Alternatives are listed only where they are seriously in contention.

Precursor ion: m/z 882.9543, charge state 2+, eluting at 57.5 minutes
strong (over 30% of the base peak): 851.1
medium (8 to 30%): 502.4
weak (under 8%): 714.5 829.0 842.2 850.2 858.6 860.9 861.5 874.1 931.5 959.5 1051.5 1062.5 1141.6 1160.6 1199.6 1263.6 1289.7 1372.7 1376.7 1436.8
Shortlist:
1. [TMT6plex]-VM[Oxidation]ENSSGTPDILTR, 0.90
Mods: a TMT 6/10/11-plex tag on the N-terminus and oxidation on M2
Theoretical neutral mass: 1763.8927 Da
Mass error: +0.8 ppm
Matched intensity: 13%
Bond coverage: 3 of 13
Protein match: Aurora kinase B (AURKB, Q96GD4)
Stretches of unproven order: V1-T8, P9-D10, L12-R14
Fragment ions: y4 (502.4), precursor-H2O(2+) (874.1), b8 (1051.5), b10 (1263.6), b11 (1376.7)

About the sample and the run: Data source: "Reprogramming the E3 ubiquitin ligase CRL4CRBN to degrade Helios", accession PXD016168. Organism of origin: Homo sapiens. Conditions of this sample: run type: fraction series; strain: Jurkat; material: cells; health: T-cell acute lymphoblastic leukemia cell line; time: 4 hours; tmt channels: vehicle (DMSO) x3, ALV1 1 µM, ALV2 1 µM; fraction: 23. The proteins were cleaved with trypsin. Data were collected with CID fragmentation on Orbitrap Fusion Lumos. Fragment masses are of low resolution, good to about 0.5 m/z.